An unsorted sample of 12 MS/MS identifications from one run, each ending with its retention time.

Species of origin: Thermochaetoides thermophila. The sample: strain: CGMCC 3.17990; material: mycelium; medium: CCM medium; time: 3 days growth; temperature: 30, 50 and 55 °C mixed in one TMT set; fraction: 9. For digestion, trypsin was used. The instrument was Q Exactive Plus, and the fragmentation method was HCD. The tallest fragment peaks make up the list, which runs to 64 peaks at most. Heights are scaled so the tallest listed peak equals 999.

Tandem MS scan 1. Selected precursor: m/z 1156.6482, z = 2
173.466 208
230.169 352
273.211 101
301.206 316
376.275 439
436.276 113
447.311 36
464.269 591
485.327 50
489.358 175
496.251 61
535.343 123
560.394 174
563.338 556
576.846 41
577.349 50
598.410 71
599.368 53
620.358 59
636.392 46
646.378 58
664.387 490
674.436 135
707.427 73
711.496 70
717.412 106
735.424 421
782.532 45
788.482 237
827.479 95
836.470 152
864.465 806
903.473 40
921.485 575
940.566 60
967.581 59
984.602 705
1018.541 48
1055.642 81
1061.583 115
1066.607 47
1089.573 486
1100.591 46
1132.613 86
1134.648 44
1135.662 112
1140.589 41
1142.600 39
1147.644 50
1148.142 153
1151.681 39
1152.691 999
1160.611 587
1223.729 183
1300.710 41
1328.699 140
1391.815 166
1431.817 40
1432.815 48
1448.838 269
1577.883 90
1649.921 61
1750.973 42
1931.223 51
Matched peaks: y1 +K[TMT6plex] (376.28) | y2 +L (489.36) | y3 +A (560.39) | y4 +N (674.44) | y5 +N (788.48) | y7 +PV (984.60) | y8 +A (1055.64) | y9 +P (1152.69) | y9 2+ (576.85) | y10 +A (1223.73) | y12 +PA (1391.82) | y13 +G (1448.84) | y14 +E (1577.88) | b1 +[TMT6plex]-A (301.21) | b2 +Y (464.27) | b3 +V (563.34) | b4 +T (664.39) | b5 +A (735.42) | b6 +E (864.47) | b7 +G (921.49) | b8 +P (1018.54) | b9 +A (1089.57) | b10 +A (1160.61) | b12 +PA (1328.70) | y7-NH3 (967.58) | y9-NH3 (1135.66) | y13-NH3 (1431.82) | b4-H2O (646.38) | b5-H2O (717.41) | b7-H2O (903.47) | b10-H2O (1142.60) | a1 (273.21) | a2 (436.28) | a3 (535.34) | a4 (636.39) | a5 (707.43) | a6 (836.47) | a9 (1061.58) | a10 (1132.61) | a12 (1300.71) | prec-H2O 2+ (1147.64) | prec-NH3 2+ (1148.14) | int(PVNNA) (496.25) | cleaved tag (230.17) | y9 2+ isotope (577.35) | y13-NH3 isotope (1432.82)
Matches:
1. [TMT6plex]-AYVTAEGPAAPAPVNNALK[TMT6plex] [99%]
Eluted at 21.4 min

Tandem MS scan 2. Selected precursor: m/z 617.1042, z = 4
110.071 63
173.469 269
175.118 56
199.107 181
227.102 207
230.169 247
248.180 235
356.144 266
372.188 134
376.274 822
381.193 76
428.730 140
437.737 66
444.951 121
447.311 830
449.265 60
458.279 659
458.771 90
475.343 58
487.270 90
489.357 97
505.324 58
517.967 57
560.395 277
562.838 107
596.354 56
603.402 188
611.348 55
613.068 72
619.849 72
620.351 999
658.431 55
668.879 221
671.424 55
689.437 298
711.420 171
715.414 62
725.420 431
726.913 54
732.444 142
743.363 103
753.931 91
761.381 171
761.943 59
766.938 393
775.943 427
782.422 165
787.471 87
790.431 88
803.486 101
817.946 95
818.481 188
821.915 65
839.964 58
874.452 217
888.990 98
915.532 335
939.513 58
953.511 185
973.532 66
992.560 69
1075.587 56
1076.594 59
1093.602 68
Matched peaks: y1 +K[TMT6plex] (376.27) | y2 +A (447.31) | y3 +L (560.40) | y4 +E (689.44) | y5 +E (818.48) | y6 +P (915.53) | b2 +[TMT6plex]-LD (458.28) | b5 2+ +PPK[TMT6plex] (505.32) | b6 2+ +D (562.84) | b7 2+ +D (620.35) | b8 2+ +P (668.88) | b9 2+ +I (725.42) | b10 2+ +T (775.94) | b12 2+ +PE (888.99) | b13 2+ +E (953.51) | y4-H2O (671.42) | y6-H2O 2+ (449.27) | b7-H2O 2+ (611.35) | b10-H2O 2+ (766.94) | int(TP) (199.11) | int(PE) (227.10) | int(PEE) (356.14) | int(PPK[TMT6plex]DD) (782.42) | cleaved tag (230.17)
Matches:
1. [TMT6plex]-LDPPK[TMT6plex]DDPITPEELAK[TMT6plex] [99%]
Another precursor seems to contribute: [TMT6plex]-C[Carbamidomethyl]VGQSLVAAENLK[TMT6plex], charge 3, m/z 616.35; its peaks: y2 (489.36) | y3 (603.40) | y4 (732.44) | b5 (761.38) | y5 (803.49) | b7 (973.53)
Eluted at 24.0 min

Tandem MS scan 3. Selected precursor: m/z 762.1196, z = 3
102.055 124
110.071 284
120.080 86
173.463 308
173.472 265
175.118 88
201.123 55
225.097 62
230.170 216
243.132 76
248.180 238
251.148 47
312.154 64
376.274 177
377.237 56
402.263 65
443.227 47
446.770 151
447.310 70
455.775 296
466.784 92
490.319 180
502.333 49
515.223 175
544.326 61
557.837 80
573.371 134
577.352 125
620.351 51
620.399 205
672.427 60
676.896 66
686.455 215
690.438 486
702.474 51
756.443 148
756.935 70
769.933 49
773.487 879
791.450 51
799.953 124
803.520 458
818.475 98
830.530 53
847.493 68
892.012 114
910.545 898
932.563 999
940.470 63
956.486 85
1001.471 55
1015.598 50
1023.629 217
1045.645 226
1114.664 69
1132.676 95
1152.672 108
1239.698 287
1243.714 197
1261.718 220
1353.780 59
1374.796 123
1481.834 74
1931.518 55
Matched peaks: y1 +R (175.12) | y4 +LLT (502.33) | y5 +A (573.37) | y6 +L (686.46) | y7 +S (773.49) | y8 +H (910.55) | y8 2+ (455.78) | y9 +I (1023.63) | y10 +E (1152.67) | y11 +S (1239.70) | y11 2+ (620.35) | y12 2+ +I (676.90) | y13 +E (1481.83) | b1 +[TMT6plex]-F (377.24) | b2 +I (490.32) | b3 +S (577.35) | b4 +L (690.44) | b5 +L (803.52) | b6 +E (932.56) | b7 +I (1045.65) | b8 +S (1132.68) | b9 +E (1261.72) | b10 +I (1374.80) | b11 2+ +H (756.44) | b12 2+ +S (799.95) | b14 2+ +LA (892.01) | y8-H2O 2+ (446.77) | b4-H2O (672.43) | b8-H2O (1114.66) | b9-H2O (1243.71) | b13-H2O 2+ (847.49) | int(IS) (201.12) | int(HS) (225.10) | int(LE) (243.13) | int(IH) (251.15) | E immonium (102.06) | H immonium (110.07) | F immonium (120.08) | cleaved tag (230.17)
Matches:
1. [TMT6plex]-FISLLEISEIHSLALLTR [99%]
Eluted at 36.2 min

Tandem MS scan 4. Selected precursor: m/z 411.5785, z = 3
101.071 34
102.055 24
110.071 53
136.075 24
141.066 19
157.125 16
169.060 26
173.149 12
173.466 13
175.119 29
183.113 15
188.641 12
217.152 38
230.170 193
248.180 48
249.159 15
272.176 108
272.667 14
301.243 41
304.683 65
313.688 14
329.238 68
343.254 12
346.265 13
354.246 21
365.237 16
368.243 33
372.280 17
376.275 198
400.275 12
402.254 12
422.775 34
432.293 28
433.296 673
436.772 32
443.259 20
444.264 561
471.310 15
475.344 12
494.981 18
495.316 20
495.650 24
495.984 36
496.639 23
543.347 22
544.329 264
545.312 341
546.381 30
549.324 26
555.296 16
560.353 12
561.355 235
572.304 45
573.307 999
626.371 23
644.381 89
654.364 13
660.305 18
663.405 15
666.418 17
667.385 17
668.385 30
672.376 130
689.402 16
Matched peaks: y1 +K[TMT6plex] (376.28) | y1 2+ (188.64) | y2 +G (433.30) | y2 2+ (217.15) | y3 +Q (561.36) | b1 +[TMT6plex]-V (329.24) | b2 +D (444.26) | b3 +E (573.31) | b4 +V (672.38) | y3-H2O (543.35) | y3-NH3 (544.33) | y3-NH3 2+ (272.67) | b3-H2O (555.30) | b4-H2O (654.36) | a1 (301.24) | a3 (545.31) | a4 (644.38) | Q immonium (101.07) | E immonium (102.06) | cleaved tag (230.17)
Matches:
1. [TMT6plex]-VDEVQGK[TMT6plex] [95%]
Eluted at 12.7 min

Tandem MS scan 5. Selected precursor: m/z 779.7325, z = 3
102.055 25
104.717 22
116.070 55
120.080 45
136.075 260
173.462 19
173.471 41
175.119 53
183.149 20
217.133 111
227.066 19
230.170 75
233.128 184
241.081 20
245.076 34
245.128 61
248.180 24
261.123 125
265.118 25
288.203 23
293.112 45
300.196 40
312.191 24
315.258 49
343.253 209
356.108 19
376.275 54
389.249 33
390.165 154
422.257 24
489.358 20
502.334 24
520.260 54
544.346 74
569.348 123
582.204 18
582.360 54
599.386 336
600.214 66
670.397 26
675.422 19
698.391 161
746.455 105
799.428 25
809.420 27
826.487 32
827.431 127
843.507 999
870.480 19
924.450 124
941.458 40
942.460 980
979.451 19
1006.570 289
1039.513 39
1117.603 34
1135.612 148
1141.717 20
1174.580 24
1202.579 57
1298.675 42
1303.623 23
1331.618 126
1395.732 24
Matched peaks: y1 +R (175.12) | y2 +L (288.20) | y3 +T (389.25) | y4 +L (502.33) | y5 +P (599.39) | y5 2+ (300.20) | y6 +F (746.46) | y7 +P (843.51) | y7 2+ (422.26) | y8 +Y (1006.57) | y9 +E (1135.61) | y10 +Y (1298.68) | y11 +P (1395.73) | b1 +[TMT6plex]-L (343.25) | b3 +PE (569.35) | b4 +E (698.39) | b5 +E (827.43) | b6 +D (942.46) | b7 +P (1039.51) | b8 +Y (1202.58) | b9 +E (1331.62) | y5-NH3 (582.36) | y7-NH3 (826.49) | y9-H2O (1117.60) | b5-H2O (809.42) | b6-H2O (924.45) | a1 (315.26) | a4 (670.40) | a8 (1174.58) | a9 (1303.62) | int(PF-CO) (217.13) | int(ED-H2O) (227.07) | int(PY-CO) (233.13) | int(ED) (245.08) | int(PF) (245.13) | int(PY) (261.12) | int(YE-CO) (265.12) | int(YE) (293.11) | int(PLT) (312.19) | int(PYE) (390.17) | int(PEEED) (600.21) | E immonium (102.06) | F immonium (120.08) | Y immonium (136.08) | cleaved tag (230.17)
Matches:
1. [TMT6plex]-LPEEEDPYEYPFPLTLR [99%]
Eluted at 33.2 min

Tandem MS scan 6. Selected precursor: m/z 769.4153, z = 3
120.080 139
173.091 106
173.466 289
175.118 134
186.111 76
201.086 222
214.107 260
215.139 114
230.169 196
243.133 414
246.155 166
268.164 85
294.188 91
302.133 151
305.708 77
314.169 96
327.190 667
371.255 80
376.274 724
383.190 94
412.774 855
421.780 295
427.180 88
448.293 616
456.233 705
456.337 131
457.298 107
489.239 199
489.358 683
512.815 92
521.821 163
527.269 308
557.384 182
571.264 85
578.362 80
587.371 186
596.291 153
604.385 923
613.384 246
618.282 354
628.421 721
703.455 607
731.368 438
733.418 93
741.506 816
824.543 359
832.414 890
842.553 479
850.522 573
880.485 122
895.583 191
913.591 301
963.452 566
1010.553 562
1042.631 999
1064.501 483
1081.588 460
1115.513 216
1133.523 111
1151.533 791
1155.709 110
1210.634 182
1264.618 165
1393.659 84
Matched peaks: y1 +R (175.12) | y2 +A (246.16) | y4 +NE (489.24) | y5 +E (618.28) | y6 +I (731.37) | y7 +T (832.41) | y8 +M (963.45) | y9 +T (1064.50) | y10 +S (1151.53) | y11 +L (1264.62) | y12 +E (1393.66) | b2 +[TMT6plex]-II (456.34) | b3 +T (557.38) | b4 +A (628.42) | b5 +L (741.51) | b6 +T (842.55) | b7 +A (913.59) | b8 +E (1042.63) | b9 +L (1155.71) | y10-H2O (1133.52) | b6-H2O (824.54) | b7-H2O (895.58) | int(TA) (173.09) | int(AE) (201.09) | int(IT) (215.14) | int(EL) (243.13) | int(TAE) (302.13) | int(AEL) (314.17) | cleaved tag (230.17)
Matches:
1. [TMT6plex]-IITALTAELSTMTIENEAR [99%]
Eluted at 36.6 min

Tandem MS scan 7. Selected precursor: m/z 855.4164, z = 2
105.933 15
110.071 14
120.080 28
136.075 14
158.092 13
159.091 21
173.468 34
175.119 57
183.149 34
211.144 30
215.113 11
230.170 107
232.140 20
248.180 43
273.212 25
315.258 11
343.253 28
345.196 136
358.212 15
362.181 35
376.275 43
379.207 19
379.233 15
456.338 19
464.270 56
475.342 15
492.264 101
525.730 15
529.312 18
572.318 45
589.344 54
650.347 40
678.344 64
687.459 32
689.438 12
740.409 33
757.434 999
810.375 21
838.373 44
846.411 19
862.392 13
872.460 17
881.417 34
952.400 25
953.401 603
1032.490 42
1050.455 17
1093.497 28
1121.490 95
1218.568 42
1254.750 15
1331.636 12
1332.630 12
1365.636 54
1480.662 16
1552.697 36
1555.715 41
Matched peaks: y1 +R (175.12) | y2 +G (232.14) | y3 +F (379.21) | y5 +PI (589.34) | y7 +PA (757.43) | y8 +D (872.46) | y9 +C[Carbamidomethyl] (1032.49) | y11 +FW (1365.64) | b1 +[TMT6plex]-D (345.20) | b2 +F (492.26) | b3 +W (678.34) | b4 +C[Carbamidomethyl] (838.37) | b5 +D (953.40) | b6 +P (1050.46) | b7 +A (1121.49) | b9 +PI (1331.64) | y1-NH3 (158.09) | y2-NH3 (215.11) | y3-NH3 (362.18) | y5-NH3 (572.32) | y7-NH3 (740.41) | a2 (464.27) | a3 (650.35) | a4 (810.38) | a7 (1093.50) | prec-H2O 2+ (846.41) | int(PI-CO) (183.15) | int(PI) (211.14) | int(PIF) (358.21) | int(PAPI) (379.23) | F immonium (120.08) | W immonium (159.09) | cleaved tag (230.17) | b9 isotope (1332.63)
Matches:
1. [TMT6plex]-DFWC[Carbamidomethyl]DPAPIFGR [99%]
Eluted at 32.5 min

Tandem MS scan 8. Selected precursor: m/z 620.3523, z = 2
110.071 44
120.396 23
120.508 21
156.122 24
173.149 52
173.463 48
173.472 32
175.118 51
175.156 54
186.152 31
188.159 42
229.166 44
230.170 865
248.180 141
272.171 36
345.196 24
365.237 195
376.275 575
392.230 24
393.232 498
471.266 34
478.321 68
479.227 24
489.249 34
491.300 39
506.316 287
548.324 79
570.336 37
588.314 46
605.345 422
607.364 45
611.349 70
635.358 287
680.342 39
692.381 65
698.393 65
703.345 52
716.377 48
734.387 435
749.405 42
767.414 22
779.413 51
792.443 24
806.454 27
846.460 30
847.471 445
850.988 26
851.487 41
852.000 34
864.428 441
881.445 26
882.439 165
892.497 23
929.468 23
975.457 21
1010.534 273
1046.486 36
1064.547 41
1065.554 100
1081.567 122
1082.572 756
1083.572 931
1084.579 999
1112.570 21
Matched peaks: y1 +K[TMT6plex] (376.28) | y2 +D (491.30) | y3 +G (548.32) | y4 +G (605.35) | y5 +E (734.39) | y6 +I (847.47) | b1 +[TMT6plex]-Y (393.23) | b2 +I (506.32) | b3 +E (635.36) | b4 +G (692.38) | b5 +G (749.41) | b6 +D (864.43) | y4-NH3 (588.31) | y5-H2O (716.38) | a1 (365.24) | a2 (478.32) | a3 (607.36) | prec-H2O 2+ (611.35) | cleaved tag (230.17)
Matches:
1. [TMT6plex]-YIEGGDK[TMT6plex] [99%]
Eluted at 14.4 min

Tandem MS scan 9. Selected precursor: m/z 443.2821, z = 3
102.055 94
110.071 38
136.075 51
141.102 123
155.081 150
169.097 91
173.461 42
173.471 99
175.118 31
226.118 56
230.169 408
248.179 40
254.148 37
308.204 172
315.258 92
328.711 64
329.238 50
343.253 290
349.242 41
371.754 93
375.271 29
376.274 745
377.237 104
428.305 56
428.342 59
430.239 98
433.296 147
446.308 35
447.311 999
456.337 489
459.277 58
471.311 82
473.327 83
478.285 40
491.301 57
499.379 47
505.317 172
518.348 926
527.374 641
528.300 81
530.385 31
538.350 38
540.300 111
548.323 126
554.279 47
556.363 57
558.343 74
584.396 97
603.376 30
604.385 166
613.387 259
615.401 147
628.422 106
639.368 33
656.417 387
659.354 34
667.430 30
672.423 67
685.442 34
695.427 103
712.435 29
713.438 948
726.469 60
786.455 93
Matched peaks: y1 +K[TMT6plex] (376.27) | y2 +A (447.31) | y3 +A (518.35) | y4 +P (615.40) | y4 2+ (308.20) | y5 +G (672.42) | b1 +[TMT6plex]-L (343.25) | b2 +L (456.34) | b3 +A (527.37) | b4 +E (656.42) | b5 +G (713.44) | b5-H2O (695.43) | a1 (315.26) | a2 (428.34) | a3 (499.38) | a4 (628.42) | a5 (685.44) | int(PA-CO) (141.10) | int(GP) (155.08) | int(PA) (169.10) | int(GPA) (226.12) | E immonium (102.06) | cleaved tag (230.17)
Matches:
1. [TMT6plex]-LLAEGPAAK[TMT6plex] [99%]
Eluted at 19.6 min

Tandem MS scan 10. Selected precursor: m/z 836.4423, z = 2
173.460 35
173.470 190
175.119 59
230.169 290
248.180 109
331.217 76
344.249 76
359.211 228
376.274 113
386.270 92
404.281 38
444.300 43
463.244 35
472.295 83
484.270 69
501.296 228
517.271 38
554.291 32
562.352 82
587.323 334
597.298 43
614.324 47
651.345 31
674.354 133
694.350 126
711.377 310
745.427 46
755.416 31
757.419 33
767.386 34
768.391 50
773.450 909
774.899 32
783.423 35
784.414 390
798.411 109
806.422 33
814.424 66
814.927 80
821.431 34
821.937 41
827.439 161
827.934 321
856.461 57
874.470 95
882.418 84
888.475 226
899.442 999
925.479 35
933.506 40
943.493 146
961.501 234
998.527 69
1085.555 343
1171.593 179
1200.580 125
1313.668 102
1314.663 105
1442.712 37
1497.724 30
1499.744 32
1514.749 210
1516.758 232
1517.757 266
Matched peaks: y1 +R (175.12) | y5 (517.27) | y6 +P (614.32) | y7 +P (711.38) | y8 +S (798.41) | y10 +VT (998.53) | y11 +S (1085.56) | y12 +D (1200.58) | y13 +I (1313.67) | b1 +[TMT6plex]-E (359.21) | b2 +I (472.30) | b3 +D (587.32) | b4 +S (674.35) | b6 +VT (874.47) | b7 +S (961.50) | y6-NH3 (597.30) | y7-NH3 (694.35) | b5-H2O (755.42) | b6-H2O (856.46) | b7-H2O (943.49) | a1 (331.22) | a2 (444.30) | a7 (933.51) | prec-H2O 2+ (827.44) | cleaved tag (230.17) | y13 isotope (1314.66)
Matches:
1. [TMT6plex]-EIDSVTSPPPTSGR [99%]
Eluted at 13.9 min

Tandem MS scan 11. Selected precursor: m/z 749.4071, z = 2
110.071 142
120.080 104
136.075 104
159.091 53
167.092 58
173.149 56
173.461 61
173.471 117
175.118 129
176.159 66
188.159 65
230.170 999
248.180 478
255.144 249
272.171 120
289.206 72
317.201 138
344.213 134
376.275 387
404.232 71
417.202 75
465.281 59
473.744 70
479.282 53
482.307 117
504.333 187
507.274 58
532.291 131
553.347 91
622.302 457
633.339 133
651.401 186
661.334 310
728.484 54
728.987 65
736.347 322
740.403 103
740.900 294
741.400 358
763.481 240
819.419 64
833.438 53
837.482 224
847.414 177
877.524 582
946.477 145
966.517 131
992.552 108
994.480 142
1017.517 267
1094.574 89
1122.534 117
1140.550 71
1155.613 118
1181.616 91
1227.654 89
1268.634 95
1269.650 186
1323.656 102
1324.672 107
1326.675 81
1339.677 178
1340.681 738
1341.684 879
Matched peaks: y1 +K[TMT6plex] (376.28) | y2 +Q (504.33) | y3 +F (651.40) | y4 +W (837.48) | y5 +E (966.52) | y6 +Q (1094.57) | y7 +S (1181.62) | b1 +[TMT6plex]-S (317.20) | b2 +S (404.23) | b3 +Q (532.29) | b4 +E (661.33) | b5 +W (847.41) | b6 +F (994.48) | b7 +Q (1122.53) | a1 (289.21) | a4 (633.34) | a5 (819.42) | prec-H2O 2+ (740.40) | prec-NH3 2+ (740.90) | F immonium (120.08) | W immonium (159.09) | cleaved tag (230.17) | prec-NH3 2+ isotope (741.40)
Matches:
1. [TMT6plex]-SSQEWFQK[TMT6plex] [99%]
Eluted at 21.9 min

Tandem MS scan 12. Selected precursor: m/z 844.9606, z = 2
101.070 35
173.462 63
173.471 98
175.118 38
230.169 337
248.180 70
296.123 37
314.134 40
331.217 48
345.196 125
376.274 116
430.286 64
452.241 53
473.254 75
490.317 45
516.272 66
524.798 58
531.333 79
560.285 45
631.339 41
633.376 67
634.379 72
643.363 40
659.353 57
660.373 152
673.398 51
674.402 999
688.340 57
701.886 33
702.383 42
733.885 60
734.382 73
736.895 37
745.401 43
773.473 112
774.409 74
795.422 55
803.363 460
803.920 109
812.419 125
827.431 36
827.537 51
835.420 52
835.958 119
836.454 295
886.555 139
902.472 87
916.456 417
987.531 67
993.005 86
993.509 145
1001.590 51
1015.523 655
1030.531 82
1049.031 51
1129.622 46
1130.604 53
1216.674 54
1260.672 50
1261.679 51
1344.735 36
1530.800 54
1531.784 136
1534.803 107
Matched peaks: y1 +K[TMT6plex] (376.27) | y2 +N (490.32) | y4 +PS (674.40) | y5 +V (773.47) | y6 +L (886.56) | y7 +D (1001.59) | y9 +SQ (1216.67) | y10 +Q (1344.74) | b1 +[TMT6plex]-D (345.20) | b2 +Q (473.25) | b3 +S (560.29) | b4 +Q (688.34) | b5 +D (803.36) | b6 +L (916.46) | b7 +V (1015.52) | a7 (987.53) | prec-H2O 2+ (835.96) | prec-NH3 2+ (836.45) | Q immonium (101.07) | cleaved tag (230.17)
Matches:
1. [TMT6plex]-DQSQDLVPSNK[TMT6plex] [99%]
Eluted at 15.0 min